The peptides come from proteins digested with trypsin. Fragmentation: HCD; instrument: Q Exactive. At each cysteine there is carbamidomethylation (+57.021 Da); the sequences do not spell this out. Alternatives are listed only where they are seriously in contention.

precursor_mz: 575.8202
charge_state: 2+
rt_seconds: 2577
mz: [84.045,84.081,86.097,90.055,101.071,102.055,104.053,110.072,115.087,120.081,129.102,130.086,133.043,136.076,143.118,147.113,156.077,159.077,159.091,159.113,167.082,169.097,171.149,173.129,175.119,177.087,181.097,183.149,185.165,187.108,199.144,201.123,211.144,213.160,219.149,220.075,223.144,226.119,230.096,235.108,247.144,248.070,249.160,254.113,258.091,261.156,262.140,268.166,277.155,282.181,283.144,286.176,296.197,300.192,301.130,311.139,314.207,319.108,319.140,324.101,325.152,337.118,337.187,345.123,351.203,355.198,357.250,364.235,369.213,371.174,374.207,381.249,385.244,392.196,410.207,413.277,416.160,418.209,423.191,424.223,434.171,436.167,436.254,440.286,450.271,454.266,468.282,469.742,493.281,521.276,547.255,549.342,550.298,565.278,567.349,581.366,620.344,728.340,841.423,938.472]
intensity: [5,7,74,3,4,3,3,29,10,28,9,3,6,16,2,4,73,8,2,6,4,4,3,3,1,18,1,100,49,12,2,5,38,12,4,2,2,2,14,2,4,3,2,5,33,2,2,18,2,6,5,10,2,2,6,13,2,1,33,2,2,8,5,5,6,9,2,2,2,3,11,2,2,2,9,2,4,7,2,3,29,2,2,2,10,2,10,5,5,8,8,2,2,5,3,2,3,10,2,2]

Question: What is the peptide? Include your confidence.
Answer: VLPIYFVYH
ID confidence: firm
Alternatives: nothing close

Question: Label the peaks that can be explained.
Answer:
86.097,imm. L/I
110.072,imm. H
120.081,imm. F
136.076,imm. Y
156.077,y1
185.165,a2
213.160,b2
283.144,y4(2+)
301.130,y2-H2O
319.140,y2
374.207,internal PIY
410.207,internal YFV
418.209,y3
424.223,internal IYF
469.742,y7(2+)
521.276,internal PIYF
565.278,y4
620.344,internal PIYFV
728.340,y5
841.423,y6
938.472,y7

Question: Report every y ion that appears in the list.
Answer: y1, y2, y3, y4, y5, y6 and y7.

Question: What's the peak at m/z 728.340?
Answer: Identity of m/z 728.340: y5 - the last 5 residues (YFVYH), charge 1+.